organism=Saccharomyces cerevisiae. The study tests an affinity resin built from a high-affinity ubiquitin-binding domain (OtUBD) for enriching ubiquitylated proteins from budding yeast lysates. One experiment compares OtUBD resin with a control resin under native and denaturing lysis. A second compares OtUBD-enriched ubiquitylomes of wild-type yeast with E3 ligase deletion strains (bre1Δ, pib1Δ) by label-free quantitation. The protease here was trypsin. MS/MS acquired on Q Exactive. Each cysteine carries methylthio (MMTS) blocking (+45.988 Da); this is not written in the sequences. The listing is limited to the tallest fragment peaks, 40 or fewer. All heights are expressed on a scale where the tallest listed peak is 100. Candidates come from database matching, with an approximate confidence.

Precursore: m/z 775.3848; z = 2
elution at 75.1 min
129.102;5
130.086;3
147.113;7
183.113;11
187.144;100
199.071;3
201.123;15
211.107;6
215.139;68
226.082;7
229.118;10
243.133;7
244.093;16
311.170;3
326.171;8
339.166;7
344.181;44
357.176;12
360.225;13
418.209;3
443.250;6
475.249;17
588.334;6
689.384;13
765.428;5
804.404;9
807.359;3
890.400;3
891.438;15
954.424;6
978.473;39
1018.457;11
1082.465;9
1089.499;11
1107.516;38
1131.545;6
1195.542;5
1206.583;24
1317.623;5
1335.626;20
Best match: TLEVESSDTIDNVK [0.99]
Monoisotopic mass: 1548.7519 Da | Precursor mass error: +2.0 ppm | Matched intensity: 82% | Bond coverage: 11 of 13 | Measured neutral mass: 1548.755 Da | Order not shown by the fragments: T1-L2, N12-V13
Explained peaks: 147.113 is y1 +K; 360.225 is y3 +NV; 475.249 is y4 +D; 588.334 is y5 +I; 689.384 is y6 +T; 804.404 is y7 +D; 891.438 is y8 +S; 978.473 is y9 +S; 1107.516 is y10 +E; 1206.583 is y11 +V; 1335.626 is y12 +E; 215.139 is b2 +TL; 344.181 is b3 +E; 443.250 is b4 +V; 129.102 is y1-18; 130.086 is y1-17; 1089.499 is y10-18; 1317.623 is y12-18; 326.171 is b3-18; 187.144 is a2; 201.123 is internal EV-28; 211.107 is internal EV-18; 229.118 is internal EV; 243.133 is internal LE